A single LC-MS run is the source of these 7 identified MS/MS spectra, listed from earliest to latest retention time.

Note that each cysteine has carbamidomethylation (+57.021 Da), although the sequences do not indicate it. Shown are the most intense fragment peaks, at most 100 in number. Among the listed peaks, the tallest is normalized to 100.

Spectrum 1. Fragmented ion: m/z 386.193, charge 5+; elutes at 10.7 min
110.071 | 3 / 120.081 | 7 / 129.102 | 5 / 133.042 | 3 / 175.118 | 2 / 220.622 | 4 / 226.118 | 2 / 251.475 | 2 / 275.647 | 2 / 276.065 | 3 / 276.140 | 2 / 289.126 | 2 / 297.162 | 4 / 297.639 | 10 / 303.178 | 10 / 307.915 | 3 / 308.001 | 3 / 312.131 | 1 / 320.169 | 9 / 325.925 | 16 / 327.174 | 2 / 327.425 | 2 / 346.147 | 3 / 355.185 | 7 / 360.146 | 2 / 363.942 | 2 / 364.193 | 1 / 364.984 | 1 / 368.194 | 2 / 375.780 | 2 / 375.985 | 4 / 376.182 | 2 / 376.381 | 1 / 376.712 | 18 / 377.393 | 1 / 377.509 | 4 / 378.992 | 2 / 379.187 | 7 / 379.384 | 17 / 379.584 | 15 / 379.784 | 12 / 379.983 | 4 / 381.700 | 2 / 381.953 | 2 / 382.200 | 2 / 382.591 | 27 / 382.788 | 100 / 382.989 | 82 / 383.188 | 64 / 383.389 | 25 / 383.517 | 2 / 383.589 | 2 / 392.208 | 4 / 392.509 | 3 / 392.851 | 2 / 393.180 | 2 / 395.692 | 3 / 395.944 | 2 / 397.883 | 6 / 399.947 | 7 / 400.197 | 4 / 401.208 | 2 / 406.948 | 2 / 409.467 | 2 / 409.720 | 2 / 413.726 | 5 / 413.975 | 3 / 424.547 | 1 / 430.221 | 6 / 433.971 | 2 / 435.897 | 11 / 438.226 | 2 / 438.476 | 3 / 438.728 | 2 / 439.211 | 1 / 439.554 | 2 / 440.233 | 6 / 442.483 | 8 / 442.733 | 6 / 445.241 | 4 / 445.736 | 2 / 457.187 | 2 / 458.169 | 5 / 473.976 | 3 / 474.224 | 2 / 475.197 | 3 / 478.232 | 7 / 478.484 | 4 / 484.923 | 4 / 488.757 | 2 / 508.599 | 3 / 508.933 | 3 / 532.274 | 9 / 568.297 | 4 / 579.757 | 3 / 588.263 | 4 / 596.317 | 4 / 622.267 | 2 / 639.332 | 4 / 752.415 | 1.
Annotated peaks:
| m/z | ion |
|---|---|
| 175.118 | y1 |
| 303.178 | y2 |
| 440.233 | y3 |
| 220.622 | y3²⁺ |
| 568.297 | y4 |
| 639.332 | y5 |
| 320.169 | y5²⁺ |
| 752.415 | y6 |
| 376.712 | y6²⁺ |
| 251.475 | y6³⁺ |
| 445.241 | y7²⁺ |
| 297.162 | y7³⁺ |
| 488.757 | y8²⁺ |
| 532.274 | y9²⁺ |
| 355.185 | y9³⁺ |
| 596.317 | y10²⁺ |
| 397.883 | y10³⁺ |
| 435.897 | y11³⁺ |
| 484.923 | y12³⁺ |
| 508.599 | y13³⁺ |
| 276.065 | b2 |
| 475.197 | b4 |
| 622.267 | b5 |
| 588.263 | b10²⁺ |
| 392.509 | b10³⁺ |
| 276.140 | y4-NH3²⁺ |
| 368.194 | y6-NH3²⁺ |
| 457.187 | b4-H2O |
| 458.169 | b4-NH3 |
| 360.146 | b6-NH3²⁺ |
| 579.757 | b10-NH3²⁺ |
| 133.042 | a1 |
| 382.591 | prec-H2O⁵⁺ |
| 382.788 | prec-NH3⁵⁺ |
| 312.131 | internal-SSH |
| 110.071 | imm. H |
| 120.081 | imm. F |
| 382.989 | prec-NH3⁵⁺ 13C |
| 383.188 | prec-NH3⁵⁺ 13C2 |
| 383.389 | prec-NH3⁵⁺ 13C3 |
| 508.933 | y13³⁺ 13C |
Top hit: CDKAFNKSSHLAQHQR, confident, 99%
Bond coverage: 14 of 15

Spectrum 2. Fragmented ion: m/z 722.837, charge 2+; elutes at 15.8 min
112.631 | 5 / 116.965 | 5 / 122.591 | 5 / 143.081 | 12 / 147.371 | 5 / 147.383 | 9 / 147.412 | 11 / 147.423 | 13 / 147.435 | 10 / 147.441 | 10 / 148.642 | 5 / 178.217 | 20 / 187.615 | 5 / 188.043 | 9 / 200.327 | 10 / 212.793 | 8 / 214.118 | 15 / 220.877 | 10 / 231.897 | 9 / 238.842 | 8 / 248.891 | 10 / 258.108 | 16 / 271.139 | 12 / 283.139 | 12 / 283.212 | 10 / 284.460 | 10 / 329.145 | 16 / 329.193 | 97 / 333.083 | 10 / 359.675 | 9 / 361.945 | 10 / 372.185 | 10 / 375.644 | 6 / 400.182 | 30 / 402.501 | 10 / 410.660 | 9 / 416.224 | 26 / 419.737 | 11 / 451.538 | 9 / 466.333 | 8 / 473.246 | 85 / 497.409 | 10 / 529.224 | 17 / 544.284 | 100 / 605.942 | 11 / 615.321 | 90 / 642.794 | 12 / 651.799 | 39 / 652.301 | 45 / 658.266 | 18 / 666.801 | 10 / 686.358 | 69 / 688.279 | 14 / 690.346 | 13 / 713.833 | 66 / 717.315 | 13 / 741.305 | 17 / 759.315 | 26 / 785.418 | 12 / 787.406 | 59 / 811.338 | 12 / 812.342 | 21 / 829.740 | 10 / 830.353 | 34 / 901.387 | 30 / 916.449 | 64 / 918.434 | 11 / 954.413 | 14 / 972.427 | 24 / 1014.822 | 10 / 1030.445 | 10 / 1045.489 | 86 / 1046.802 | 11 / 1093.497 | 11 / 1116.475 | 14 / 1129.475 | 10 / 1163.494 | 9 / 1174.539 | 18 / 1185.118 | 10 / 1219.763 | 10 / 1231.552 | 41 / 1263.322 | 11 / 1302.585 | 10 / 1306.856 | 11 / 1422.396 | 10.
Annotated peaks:
| m/z | ion |
|---|---|
| 329.193 | y3 |
| 416.224 | y4 |
| 473.246 | y5 |
| 544.284 | y6 |
| 615.321 | y7 |
| 686.358 | y8 |
| 787.406 | y9 |
| 916.449 | y10 |
| 1045.489 | y11 |
| 1174.539 | y12 |
| 1231.552 | y13 |
| 1302.585 | y14 |
| 651.799 | y14²⁺ |
| 143.081 | b2 |
| 214.118 | b3 |
| 271.139 | b4 |
| 400.182 | b5 |
| 529.224 | b6 |
| 658.266 | b7 |
| 759.315 | b8 |
| 830.353 | b9 |
| 901.387 | b10 |
| 972.427 | b11 |
| 1116.475 | b13 |
| 642.794 | y14-H2O²⁺ |
| 741.305 | b8-H2O |
| 812.342 | b9-H2O |
| 954.413 | b11-H2O |
| 372.185 | a5 |
| 713.833 | prec-H2O²⁺ |
| 258.108 | internal-AGE |
| 329.145 | internal-AAGE |
| 652.301 | y14²⁺ 13C |
Top hit: AAAGEEETAAAGSPGR, confident, 99%
Bond coverage: 12 of 15

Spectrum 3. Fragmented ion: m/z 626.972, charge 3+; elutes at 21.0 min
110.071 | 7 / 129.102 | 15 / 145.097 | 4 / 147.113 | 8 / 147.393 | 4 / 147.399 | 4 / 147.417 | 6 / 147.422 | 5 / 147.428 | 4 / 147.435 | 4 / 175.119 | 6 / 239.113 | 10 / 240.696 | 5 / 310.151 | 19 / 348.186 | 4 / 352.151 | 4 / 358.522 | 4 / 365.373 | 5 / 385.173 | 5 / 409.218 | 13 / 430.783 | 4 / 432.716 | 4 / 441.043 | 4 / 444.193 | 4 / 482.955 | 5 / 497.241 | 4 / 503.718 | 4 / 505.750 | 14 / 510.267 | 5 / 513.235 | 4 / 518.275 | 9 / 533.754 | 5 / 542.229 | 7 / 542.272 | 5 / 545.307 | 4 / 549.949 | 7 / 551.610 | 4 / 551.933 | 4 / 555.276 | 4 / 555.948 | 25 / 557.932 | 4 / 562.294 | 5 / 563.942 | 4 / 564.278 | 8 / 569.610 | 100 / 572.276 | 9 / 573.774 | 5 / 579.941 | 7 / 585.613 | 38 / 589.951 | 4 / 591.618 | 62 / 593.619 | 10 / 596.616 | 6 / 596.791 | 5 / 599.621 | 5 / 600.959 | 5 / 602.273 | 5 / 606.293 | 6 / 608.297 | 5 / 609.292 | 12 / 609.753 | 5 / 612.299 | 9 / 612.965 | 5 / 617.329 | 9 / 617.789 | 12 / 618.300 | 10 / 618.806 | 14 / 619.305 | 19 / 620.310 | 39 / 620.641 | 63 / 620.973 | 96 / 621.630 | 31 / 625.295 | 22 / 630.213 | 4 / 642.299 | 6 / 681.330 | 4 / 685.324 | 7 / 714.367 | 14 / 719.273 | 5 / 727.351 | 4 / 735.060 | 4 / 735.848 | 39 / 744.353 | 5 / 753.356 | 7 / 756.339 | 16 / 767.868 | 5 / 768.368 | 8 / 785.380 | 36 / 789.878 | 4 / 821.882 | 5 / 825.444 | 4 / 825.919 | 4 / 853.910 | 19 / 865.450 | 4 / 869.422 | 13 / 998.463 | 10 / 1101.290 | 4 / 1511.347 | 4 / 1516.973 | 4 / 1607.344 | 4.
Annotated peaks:
| m/z | ion |
|---|---|
| 147.113 | y1 |
| 348.186 | y3 |
| 756.339 | y6 |
| 869.422 | y7 |
| 998.463 | y8 |
| 685.324 | y11²⁺ |
| 735.848 | y12²⁺ |
| 785.380 | y13²⁺ |
| 853.910 | y14²⁺ |
| 569.610 | y14³⁺ |
| 310.151 | b3 |
| 409.218 | b4 |
| 510.267 | b5 |
| 625.295 | b6 |
| 753.356 | b7 |
| 505.750 | b9²⁺ |
| 562.294 | b10²⁺ |
| 642.299 | b11²⁺ |
| 129.102 | y1-H2O |
| 555.276 | y9-NH3²⁺ |
| 618.806 | y10-H2O²⁺ |
| 619.305 | y10-NH3²⁺ |
| 432.716 | b8-NH3²⁺ |
| 497.241 | b9-NH3²⁺ |
| 145.097 | a2 |
| 620.973 | prec-H2O³⁺ |
| 110.071 | imm. H |
Top hit: TAHVTDQKEICTFNSK, confident, 99%
Bond coverage: 12 of 15

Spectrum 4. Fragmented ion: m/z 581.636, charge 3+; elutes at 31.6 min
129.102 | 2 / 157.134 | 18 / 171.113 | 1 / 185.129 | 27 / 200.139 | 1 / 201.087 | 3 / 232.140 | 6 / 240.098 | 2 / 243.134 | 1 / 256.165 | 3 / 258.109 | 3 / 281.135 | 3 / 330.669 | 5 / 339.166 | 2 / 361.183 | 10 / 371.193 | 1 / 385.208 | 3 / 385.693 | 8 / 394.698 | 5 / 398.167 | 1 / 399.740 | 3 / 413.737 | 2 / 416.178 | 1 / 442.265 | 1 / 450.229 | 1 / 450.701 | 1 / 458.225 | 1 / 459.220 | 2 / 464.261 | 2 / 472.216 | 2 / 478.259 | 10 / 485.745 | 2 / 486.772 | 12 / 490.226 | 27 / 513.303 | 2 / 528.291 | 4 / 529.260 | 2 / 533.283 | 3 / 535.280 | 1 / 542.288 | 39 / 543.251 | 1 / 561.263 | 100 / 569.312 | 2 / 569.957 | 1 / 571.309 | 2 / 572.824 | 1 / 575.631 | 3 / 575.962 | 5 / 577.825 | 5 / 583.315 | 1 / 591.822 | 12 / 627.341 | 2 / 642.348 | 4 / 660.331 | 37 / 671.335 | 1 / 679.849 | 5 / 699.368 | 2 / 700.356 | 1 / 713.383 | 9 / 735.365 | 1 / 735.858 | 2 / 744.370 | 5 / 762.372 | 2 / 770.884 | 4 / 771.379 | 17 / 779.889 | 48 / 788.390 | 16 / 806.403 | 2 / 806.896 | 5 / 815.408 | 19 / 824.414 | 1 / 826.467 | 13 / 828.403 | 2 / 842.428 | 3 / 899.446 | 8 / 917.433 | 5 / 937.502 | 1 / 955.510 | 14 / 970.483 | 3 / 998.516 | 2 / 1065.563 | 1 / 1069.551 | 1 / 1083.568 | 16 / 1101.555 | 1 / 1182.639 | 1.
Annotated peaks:
| m/z | ion |
|---|---|
| 232.140 | y2 |
| 361.183 | y3 |
| 490.226 | y4 |
| 561.263 | y5 |
| 281.135 | y5²⁺ |
| 660.331 | y6 |
| 330.669 | y6²⁺ |
| 788.390 | y7 |
| 394.698 | y7²⁺ |
| 917.433 | y8 |
| 459.220 | y8²⁺ |
| 1101.555 | y10 |
| 679.849 | y12²⁺ |
| 744.370 | y13²⁺ |
| 779.889 | y14²⁺ |
| 815.408 | y15²⁺ |
| 185.129 | b2 |
| 256.165 | b3 |
| 385.208 | b4 |
| 513.303 | b5 |
| 642.348 | b6 |
| 713.383 | b7 |
| 826.467 | b8 |
| 413.737 | b8²⁺ |
| 955.510 | b9 |
| 478.259 | b9²⁺ |
| 1083.568 | b10 |
| 542.288 | b10²⁺ |
| 1182.639 | b11 |
| 591.822 | b11²⁺ |
| 627.341 | b12²⁺ |
| 472.216 | y4-H2O |
| 543.251 | y5-H2O |
| 385.693 | y7-H2O²⁺ |
| 671.335 | y12-NH3²⁺ |
| 735.365 | y13-H2O²⁺ |
| 735.858 | y13-NH3²⁺ |
| 770.884 | y14-H2O²⁺ |
| 771.379 | y14-NH3²⁺ |
| 806.403 | y15-H2O²⁺ |
| 806.896 | y15-NH3²⁺ |
| 937.502 | b9-H2O |
| 1065.563 | b10-H2O |
| 533.283 | b10-H2O²⁺ |
| 583.315 | b11-NH3²⁺ |
| 157.134 | a2 |
| 575.631 | prec-H2O³⁺ |
| 575.962 | prec-NH3³⁺ |
| 171.113 | internal-VA |
| 201.087 | internal-AE |
| 240.098 | internal-EQ-H2O |
| 243.134 | internal-LE |
| 258.109 | internal-EQ |
| 371.193 | internal-LEQ |
| 442.265 | internal-KEAL |
| 458.225 | internal-AEKE |
Top hit: LAAEKEALEQVAEEGR, confident, 99%
Bond coverage: 14 of 15

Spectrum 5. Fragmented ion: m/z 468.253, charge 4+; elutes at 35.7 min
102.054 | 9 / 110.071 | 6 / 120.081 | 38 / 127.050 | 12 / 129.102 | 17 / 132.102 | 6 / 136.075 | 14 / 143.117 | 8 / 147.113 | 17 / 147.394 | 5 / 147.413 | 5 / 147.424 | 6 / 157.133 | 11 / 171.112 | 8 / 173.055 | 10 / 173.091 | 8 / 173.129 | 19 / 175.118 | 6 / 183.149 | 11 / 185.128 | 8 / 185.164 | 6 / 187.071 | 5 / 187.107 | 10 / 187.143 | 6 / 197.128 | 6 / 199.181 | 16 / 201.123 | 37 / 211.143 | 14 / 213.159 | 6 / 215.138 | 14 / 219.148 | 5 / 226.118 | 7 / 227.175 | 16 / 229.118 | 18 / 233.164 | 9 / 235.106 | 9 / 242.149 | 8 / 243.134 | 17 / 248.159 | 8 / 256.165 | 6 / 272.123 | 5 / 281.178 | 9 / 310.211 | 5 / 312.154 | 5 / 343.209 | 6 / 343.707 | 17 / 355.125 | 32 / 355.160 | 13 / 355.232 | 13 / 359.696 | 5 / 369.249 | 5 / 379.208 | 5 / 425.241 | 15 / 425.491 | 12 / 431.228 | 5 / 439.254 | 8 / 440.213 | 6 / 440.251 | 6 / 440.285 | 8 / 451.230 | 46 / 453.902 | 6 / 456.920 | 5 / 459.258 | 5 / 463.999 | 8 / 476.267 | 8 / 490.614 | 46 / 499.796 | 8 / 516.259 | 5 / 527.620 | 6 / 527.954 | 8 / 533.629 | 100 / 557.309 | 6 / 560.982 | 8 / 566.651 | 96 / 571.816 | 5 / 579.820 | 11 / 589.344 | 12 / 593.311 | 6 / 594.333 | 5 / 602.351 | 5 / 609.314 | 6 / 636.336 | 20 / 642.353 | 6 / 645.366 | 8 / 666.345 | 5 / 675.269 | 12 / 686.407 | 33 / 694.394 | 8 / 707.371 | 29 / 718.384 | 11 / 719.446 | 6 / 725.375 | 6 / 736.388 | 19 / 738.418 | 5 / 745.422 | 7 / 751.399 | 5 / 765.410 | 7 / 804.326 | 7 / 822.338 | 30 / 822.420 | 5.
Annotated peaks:
| m/z | ion |
|---|---|
| 175.118 | y1 |
| 686.407 | y5 |
| 343.707 | y5²⁺ |
| 499.796 | y8²⁺ |
| 557.309 | y9²⁺ |
| 490.614 | y12³⁺ |
| 533.629 | y13³⁺ |
| 566.651 | y14³⁺ |
| 425.241 | y14⁴⁺ |
| 173.055 | b2 |
| 272.123 | b3 |
| 527.954 | b14³⁺ |
| 463.999 | prec-NH3⁴⁺ |
| 102.054 | imm. E |
| 425.491 | y14⁴⁺ 13C |
Top hit: GDVESRLDALQRQLNR, confident, 98%
Bond coverage: 8 of 15

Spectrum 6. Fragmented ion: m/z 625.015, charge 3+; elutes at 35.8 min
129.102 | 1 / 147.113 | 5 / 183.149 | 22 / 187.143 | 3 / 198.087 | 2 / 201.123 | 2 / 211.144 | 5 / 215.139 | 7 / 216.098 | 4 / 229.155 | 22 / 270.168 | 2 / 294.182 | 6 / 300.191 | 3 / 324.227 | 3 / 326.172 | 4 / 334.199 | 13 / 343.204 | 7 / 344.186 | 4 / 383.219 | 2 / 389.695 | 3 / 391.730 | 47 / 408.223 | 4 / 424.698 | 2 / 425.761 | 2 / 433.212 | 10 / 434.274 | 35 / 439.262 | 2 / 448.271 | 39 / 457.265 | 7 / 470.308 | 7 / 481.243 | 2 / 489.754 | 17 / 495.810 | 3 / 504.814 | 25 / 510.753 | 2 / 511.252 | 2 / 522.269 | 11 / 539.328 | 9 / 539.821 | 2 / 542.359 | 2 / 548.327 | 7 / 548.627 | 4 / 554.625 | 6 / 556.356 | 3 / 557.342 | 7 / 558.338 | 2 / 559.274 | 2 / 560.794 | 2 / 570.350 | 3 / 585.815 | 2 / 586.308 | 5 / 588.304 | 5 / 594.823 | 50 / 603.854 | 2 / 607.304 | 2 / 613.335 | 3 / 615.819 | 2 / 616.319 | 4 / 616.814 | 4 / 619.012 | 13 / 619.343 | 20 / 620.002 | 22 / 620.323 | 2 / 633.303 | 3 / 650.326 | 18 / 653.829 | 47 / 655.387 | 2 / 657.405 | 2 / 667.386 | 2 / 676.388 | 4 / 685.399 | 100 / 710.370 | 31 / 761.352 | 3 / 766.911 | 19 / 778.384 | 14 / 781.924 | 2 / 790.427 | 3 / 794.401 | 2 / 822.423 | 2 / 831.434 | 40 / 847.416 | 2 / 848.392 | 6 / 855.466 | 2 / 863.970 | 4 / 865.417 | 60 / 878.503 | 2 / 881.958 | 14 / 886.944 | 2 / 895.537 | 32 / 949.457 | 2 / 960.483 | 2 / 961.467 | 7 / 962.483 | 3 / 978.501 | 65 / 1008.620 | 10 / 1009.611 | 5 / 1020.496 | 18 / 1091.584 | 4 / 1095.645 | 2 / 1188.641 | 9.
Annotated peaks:
| m/z | ion |
|---|---|
| 147.113 | y1 |
| 294.182 | y2 |
| 408.223 | y3 |
| 522.269 | y4 |
| 650.326 | y5 |
| 778.384 | y6 |
| 389.695 | y6²⁺ |
| 865.417 | y7 |
| 433.212 | y7²⁺ |
| 978.501 | y8 |
| 489.754 | y8²⁺ |
| 1091.584 | y9 |
| 1188.641 | y10 |
| 594.823 | y10²⁺ |
| 470.308 | b4 |
| 557.342 | b5 |
| 685.399 | b6 |
| 343.204 | b6²⁺ |
| 391.730 | b7²⁺ |
| 895.537 | b8 |
| 448.271 | b8²⁺ |
| 1008.620 | b9 |
| 504.814 | b9²⁺ |
| 1095.645 | b10 |
| 548.327 | b10²⁺ |
| 676.388 | b12²⁺ |
| 790.427 | b14²⁺ |
| 863.970 | b15²⁺ |
| 129.102 | y1-H2O |
| 633.303 | y5-NH3 |
| 761.352 | y6-NH3 |
| 848.392 | y7-NH3 |
| 424.698 | y7-NH3²⁺ |
| 960.483 | y8-H2O |
| 961.467 | y8-NH3 |
| 481.243 | y8-NH3²⁺ |
| 585.815 | y10-H2O²⁺ |
| 586.308 | y10-NH3²⁺ |
| 539.328 | b5-H2O |
| 270.168 | b5-H2O²⁺ |
| 667.386 | b6-H2O |
| 334.199 | b6-H2O²⁺ |
| 383.219 | b7-NH3²⁺ |
| 878.503 | b8-NH3 |
| 439.262 | b8-H2O²⁺ |
| 495.810 | b9-H2O²⁺ |
| 539.821 | b10-NH3²⁺ |
| 781.924 | b14-NH3²⁺ |
| 657.405 | a6 |
| 619.012 | prec-H2O³⁺ |
| 619.343 | prec-NH3³⁺ |
| 183.149 | internal-PI-CO |
| 198.087 | internal-SQ-H2O |
| 201.123 | internal-LS |
| 211.144 | internal-PI |
| 216.098 | internal-SQ |
| 324.227 | internal-PIL |
Top hit: RLSLSQPILSQQNNFK, confident, 99%
Bond coverage: 12 of 15

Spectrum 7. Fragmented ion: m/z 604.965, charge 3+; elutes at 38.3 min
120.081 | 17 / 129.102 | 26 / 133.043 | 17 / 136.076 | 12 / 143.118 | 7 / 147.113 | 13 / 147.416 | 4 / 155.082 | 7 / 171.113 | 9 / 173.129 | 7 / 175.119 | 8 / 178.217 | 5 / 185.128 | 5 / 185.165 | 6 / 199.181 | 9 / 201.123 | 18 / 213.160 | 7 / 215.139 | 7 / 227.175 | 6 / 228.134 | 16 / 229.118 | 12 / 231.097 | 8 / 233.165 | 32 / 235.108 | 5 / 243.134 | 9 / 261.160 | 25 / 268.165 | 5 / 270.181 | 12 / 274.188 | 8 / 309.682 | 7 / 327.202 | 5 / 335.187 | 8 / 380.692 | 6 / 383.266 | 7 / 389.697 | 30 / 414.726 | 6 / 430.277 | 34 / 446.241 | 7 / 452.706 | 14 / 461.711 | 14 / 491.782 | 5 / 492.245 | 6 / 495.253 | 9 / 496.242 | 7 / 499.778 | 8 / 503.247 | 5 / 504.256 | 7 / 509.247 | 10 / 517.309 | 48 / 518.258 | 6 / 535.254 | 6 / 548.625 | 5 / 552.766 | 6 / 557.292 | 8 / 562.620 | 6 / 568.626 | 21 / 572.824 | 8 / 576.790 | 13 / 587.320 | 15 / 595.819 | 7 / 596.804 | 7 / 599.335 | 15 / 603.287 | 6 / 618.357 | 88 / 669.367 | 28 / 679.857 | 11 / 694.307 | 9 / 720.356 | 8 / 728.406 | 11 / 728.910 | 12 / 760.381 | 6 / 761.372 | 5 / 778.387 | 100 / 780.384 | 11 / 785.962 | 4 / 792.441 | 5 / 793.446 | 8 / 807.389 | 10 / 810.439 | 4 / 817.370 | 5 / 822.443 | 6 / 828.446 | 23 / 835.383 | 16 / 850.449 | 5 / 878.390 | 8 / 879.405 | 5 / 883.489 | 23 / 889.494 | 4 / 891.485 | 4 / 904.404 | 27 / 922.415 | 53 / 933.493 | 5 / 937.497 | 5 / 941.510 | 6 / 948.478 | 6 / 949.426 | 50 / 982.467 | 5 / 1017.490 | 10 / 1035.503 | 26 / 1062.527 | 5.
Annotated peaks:
| m/z | ion |
|---|---|
| 175.119 | y1 |
| 274.188 | y2 |
| 430.277 | y4 |
| 517.309 | y5 |
| 618.357 | y6 |
| 309.682 | y6²⁺ |
| 778.387 | y7 |
| 389.697 | y7²⁺ |
| 446.241 | y8²⁺ |
| 229.118 | b2 |
| 557.292 | b5 |
| 720.356 | b6 |
| 835.383 | b7 |
| 922.415 | b8 |
| 461.711 | b8²⁺ |
| 1035.503 | b9 |
| 518.258 | b9²⁺ |
| 760.381 | y7-H2O |
| 380.692 | y7-H2O²⁺ |
| 817.370 | b7-H2O |
| 904.404 | b8-H2O |
| 452.706 | b8-H2O²⁺ |
| 1017.490 | b9-H2O |
| 509.247 | b9-H2O²⁺ |
| 201.123 | a2 |
| 807.389 | a7 |
| 235.108 | internal-AY |
| 492.245 | internal-KEAY |
| 133.043 | imm. C(cam) |
| 136.076 | imm. Y |
Top hit: DLKEAYDSLCTSGVVR, confident, 99%
Bond coverage: 11 of 15

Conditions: The sample: run type: standard. Precursors were fragmented using HCD. The peptides are synthetic standards.